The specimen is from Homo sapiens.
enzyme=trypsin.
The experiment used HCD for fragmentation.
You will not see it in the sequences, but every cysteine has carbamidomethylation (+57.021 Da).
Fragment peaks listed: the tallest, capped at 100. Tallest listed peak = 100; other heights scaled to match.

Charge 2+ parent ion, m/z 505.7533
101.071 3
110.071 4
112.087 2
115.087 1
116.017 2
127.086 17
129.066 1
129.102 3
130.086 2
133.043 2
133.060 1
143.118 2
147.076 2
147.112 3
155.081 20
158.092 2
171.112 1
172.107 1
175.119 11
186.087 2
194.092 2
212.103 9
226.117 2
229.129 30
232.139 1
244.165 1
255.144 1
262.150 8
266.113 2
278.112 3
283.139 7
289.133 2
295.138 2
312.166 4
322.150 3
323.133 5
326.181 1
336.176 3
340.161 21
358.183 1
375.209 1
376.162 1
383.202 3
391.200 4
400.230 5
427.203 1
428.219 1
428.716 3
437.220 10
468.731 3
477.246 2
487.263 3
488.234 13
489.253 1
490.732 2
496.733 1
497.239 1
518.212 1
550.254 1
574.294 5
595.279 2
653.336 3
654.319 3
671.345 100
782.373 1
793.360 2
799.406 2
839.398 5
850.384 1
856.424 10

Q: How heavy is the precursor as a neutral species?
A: The neutral mass is 1009.492 Da, from (m/z − 1.00728) × 2.

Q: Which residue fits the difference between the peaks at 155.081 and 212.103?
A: Observed difference: 57.022. Matching residue: glycine (G). Residue mass: 57.021.

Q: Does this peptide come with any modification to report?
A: No, none to report.

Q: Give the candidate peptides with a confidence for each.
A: GPGQPSSPQR
Confidence: 0.99

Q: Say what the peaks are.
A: 101.071 (immonium Q); 112.087 (immonium R-NH3); 127.086 (a(2)); 155.081 (b(2)); 158.092 (y(1)-NH3); 175.119 (y(1)); 186.087 (internal GQ); 194.092 (b(3)-H2O); 212.103 (b(3)); 226.117 (internal QP); 283.139 (internal PGQ); 312.166 (a(4)); 322.150 (b(4)-H2O); 323.133 (b(4)-NH3); 336.176 (y(6)²⁺); 340.161 (b(4)); 383.202 (y(3)-NH3); 391.200 (y(7)-H2O²⁺); 400.230 (y(3)); 428.716 (y(8)²⁺); 468.731 (y(9)-NH3²⁺); 477.246 (y(9)²⁺); 487.263 (y(4)); 497.239 (prec-NH3²⁺); 574.294 (y(5)); 653.336 (y(6)-H2O); 654.319 (y(6)-NH3); 671.345 (y(6)); 782.373 (y(7)-NH3); 799.406 (y(7)); 839.398 (y(8)-NH3); 856.424 (y(8))

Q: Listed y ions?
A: y1, y3, y4, y5, y6, y7, y8 and y9.